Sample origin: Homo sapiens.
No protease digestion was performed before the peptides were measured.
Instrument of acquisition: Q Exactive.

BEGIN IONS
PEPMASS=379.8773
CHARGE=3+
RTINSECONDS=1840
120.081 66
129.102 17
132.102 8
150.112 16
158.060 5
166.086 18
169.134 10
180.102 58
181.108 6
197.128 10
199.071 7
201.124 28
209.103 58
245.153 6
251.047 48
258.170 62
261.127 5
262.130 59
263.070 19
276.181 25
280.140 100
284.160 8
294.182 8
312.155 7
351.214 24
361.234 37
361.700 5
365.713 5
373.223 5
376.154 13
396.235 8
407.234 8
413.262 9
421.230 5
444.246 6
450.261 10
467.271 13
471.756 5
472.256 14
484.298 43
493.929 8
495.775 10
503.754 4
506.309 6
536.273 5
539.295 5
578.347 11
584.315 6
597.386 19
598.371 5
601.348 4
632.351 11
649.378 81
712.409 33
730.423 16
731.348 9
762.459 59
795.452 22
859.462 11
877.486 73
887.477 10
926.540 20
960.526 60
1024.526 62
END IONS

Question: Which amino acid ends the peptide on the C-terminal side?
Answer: F = phenylalanine.

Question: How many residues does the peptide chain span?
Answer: The peptide has 9 residues.

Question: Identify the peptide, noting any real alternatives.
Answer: LM[Oxidation]DLARQKF (0.99)

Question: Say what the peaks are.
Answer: 120.081 is imm. F, 166.086 is y1, 197.128 is b2-CH4SO, 261.127 is b2, 294.182 is y2, 312.155 is b3-CH4SO, 373.223 is y6-NH3++, 376.154 is b3, 413.262 is internal RQK, 484.298 is internal ARQK, 578.347 is y4, 632.351 is y5-NH3, 649.378 is y5, 762.459 is y6, 877.486 is y7, 960.526 is y8-CH4SO, 1024.526 is y8